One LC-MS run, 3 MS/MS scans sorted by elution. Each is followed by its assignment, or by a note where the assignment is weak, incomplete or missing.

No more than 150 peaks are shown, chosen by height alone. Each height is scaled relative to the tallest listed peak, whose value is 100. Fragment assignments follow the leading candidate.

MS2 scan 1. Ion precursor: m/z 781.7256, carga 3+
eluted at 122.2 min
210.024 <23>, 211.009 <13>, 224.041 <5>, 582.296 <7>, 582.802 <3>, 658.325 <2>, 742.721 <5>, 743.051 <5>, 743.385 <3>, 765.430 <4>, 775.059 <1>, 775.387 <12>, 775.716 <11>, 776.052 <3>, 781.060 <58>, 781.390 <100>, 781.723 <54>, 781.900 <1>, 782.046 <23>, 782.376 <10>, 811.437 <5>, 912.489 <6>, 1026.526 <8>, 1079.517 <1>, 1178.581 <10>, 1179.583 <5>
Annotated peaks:
y10^2+ 582.30
y10^2+ 13C 582.80
b11^2+ 658.33
y19^3+ 742.72
y19^3+ 13C 743.05
y19^3+ 13C2 743.39
prec-H2O^3+ 775.06
prec-NH3^3+ 775.39
prec-NH3^3+ 13C 775.72
prec-NH3^3+ 13C2 776.05
prec^3+ 781.06
prec^3+ 13C 781.39
prec^3+ 13C2 781.72
y7 811.44
y8 912.49
y9 1026.53
b9 1079.52
b10 1178.58
b10 13C 1179.58
Top candidate: DGETRFYPLVHNTHESGILR picked at isotope +2, probability 90%
Modified residues: none | Bonds covered: 6 of 19 | Protein's organism: Pseudomonas putida

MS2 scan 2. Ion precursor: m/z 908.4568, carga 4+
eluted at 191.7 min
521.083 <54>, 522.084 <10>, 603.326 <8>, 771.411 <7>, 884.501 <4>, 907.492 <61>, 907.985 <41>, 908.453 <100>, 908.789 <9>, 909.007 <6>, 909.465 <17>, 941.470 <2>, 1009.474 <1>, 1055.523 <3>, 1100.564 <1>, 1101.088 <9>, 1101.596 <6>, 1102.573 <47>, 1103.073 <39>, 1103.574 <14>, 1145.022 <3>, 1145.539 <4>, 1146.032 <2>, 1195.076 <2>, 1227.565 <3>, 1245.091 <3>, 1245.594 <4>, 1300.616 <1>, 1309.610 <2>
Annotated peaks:
b5 603.33
b7 771.41
b8 884.50
y26^3+ 1009.47
y19^2+ 1145.02
y21^2+ 1245.09
y21^2+ 13C 1245.59
y22-NH3^2+ 1300.62
Top candidate: NFKVNPAIQQTVTFEHADGWKYGDNFIFVDK picked at isotope +2, probability 55%

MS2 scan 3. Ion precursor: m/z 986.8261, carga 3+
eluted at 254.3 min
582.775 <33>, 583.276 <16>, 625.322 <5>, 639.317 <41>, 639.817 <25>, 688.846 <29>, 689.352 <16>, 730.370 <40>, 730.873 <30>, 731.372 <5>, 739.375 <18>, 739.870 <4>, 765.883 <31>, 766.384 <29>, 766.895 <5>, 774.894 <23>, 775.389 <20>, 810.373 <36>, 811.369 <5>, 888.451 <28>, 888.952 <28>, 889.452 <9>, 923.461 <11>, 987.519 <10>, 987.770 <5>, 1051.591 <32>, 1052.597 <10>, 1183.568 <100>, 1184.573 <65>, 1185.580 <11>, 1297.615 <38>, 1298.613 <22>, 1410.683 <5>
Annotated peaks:
b10^2+ 582.78
b10^2+ 13C 583.28
b11^2+ 639.32
b11^2+ 13C 639.82
b12^2+ 688.85
b12^2+ 13C 689.35
b13-H2O^2+ 730.37
b13-H2O^2+ 13C 730.87
b13-H2O^2+ 13C2 731.37
b13^2+ 739.38
b13^2+ 13C 739.87
b14-H2O^2+ 765.88
b14-H2O^2+ 13C 766.38
b14^2+ 774.89
b14^2+ 13C 775.39
y7 810.37
b16^2+ 888.45
b16^2+ 13C 888.95
b16^2+ 13C2 889.45
y8 923.46
y10 1183.57
y10 13C 1184.57
y10 13C2 1185.58
y11 1297.62
y11 13C 1298.61
y12 1410.68
Top candidate: C(pyrocam)RELVEHSIGLVTALNPYIGYENATR, probability 35%

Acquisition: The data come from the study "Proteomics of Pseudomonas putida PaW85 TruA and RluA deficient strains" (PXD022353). Organism: Pseudomonas putida KT2440. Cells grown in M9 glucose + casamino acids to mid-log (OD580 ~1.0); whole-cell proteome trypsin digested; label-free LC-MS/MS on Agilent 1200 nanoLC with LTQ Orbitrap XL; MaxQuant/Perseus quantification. Sample conditions: strain: PaW85 (KT2440 isogenic); material: whole cells; genotype: wild type; medium: M9 glucose + casamino acids; time: mid-log phase. Digestion enzyme: trypsin. The experiment used LTQ Orbitrap XL as its mass spectrometer.